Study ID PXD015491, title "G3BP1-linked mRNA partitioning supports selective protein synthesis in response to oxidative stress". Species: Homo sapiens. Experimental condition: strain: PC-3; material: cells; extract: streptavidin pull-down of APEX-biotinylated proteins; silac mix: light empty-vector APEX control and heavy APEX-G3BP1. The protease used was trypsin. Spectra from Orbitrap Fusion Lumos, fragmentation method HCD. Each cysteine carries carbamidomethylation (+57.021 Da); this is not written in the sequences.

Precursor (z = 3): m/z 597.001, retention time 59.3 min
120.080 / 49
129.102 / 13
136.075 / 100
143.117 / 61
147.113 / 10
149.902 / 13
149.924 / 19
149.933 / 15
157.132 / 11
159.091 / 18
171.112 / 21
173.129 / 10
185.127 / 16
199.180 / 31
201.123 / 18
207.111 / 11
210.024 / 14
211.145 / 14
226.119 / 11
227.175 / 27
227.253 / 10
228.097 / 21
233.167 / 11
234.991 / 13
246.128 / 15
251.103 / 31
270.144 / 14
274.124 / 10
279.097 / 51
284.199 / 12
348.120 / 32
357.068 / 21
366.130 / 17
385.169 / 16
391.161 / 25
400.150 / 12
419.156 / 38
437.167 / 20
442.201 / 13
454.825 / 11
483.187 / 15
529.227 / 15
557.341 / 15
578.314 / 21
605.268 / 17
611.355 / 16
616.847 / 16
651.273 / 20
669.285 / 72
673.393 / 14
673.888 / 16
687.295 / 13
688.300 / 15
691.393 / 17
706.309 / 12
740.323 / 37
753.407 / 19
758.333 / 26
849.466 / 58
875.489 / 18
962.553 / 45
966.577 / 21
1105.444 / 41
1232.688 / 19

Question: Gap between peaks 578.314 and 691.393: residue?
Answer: The match is leucine or isoleucine (L/I): gap 113.079, residue mass 113.084.

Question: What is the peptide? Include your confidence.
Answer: GLLCLGNVISALGDDK(+8.01)K(+8.01) - 99%

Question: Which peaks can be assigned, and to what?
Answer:
- a2+, 143.117
- b2+, 171.112
- b3+, 284.199
- y5+, 578.314
- y12++, 616.847
- y13++, 673.393
- y13++ M+1, 673.888
- y6+, 691.393
- y14++, 753.407
- y8+, 849.466
- y9+, 962.553
- y12+, 1232.688

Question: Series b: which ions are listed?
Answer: b2 and b3.